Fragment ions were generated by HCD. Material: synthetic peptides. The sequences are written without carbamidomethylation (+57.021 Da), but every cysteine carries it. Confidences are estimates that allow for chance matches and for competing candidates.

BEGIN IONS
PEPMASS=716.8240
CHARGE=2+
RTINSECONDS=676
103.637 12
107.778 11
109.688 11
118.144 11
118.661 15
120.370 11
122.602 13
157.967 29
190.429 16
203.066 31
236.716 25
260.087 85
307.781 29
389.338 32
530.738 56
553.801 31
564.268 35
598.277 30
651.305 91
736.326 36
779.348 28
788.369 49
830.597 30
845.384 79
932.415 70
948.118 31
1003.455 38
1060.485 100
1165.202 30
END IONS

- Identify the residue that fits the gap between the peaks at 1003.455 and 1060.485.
  A gap of 57.030 fits glycine (G), residue mass 57.021.

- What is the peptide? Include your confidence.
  {"SDGLGASGHSSSTNR": 0.99}

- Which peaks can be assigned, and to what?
  203.066 [b2] | 260.087 [b3] | 530.738 [y11^2] | 564.268 [y5] | 651.305 [y6] | 788.369 [y7] | 845.384 [y8] | 932.415 [y9] | 1003.455 [y10] | 1060.485 [y11]

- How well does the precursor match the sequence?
  m/z (calc) = 716.8242; error = -0.3 ppm.